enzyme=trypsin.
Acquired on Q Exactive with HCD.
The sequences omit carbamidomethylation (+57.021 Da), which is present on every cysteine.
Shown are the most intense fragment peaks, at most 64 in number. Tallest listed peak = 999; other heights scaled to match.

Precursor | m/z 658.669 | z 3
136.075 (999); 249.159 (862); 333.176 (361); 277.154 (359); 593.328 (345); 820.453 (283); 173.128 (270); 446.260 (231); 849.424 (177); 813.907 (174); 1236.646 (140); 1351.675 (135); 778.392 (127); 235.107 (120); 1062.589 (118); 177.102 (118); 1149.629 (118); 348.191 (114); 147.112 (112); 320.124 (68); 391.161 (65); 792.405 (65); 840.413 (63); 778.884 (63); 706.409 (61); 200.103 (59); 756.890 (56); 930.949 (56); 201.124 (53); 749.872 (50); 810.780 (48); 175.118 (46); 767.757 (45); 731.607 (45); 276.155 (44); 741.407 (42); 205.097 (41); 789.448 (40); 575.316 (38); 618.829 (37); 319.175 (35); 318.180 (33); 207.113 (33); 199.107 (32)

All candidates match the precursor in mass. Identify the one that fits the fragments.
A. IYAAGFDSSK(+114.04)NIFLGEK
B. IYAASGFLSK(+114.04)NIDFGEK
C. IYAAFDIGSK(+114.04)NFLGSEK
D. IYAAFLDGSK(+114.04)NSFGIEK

Which one? A, IYAAGFDSSK(+114.04)NIFLGEK. Series b and y, matched ions: 20 for A, 9 for B, 8 for C and 10 for D.

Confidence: 0.99
Ion assignments: immonium Y (136.075), a2 (249.159), y3 (333.176), b2 (277.154), y5 (593.328), y7 (820.453), y4 (446.260), y15^2 (849.424), y14^2 (813.907), y10 (1236.646), y11 (1351.675), y13^2 (778.392), int YA (235.107), y8 (1062.589), int GF-28 (177.102), y9 (1149.629), b3 (348.191), y1 (147.112), int GFD (320.124), int AGFD (391.161), y15-18^2 (840.413), y6 (706.409), int AAG (200.103), y16^2 (930.949), y12^2 (749.872), y2 (276.155), int GF (205.097), y9^2 (575.316), y10^2 (618.829), int FLG (318.180), int YA-28 (207.113)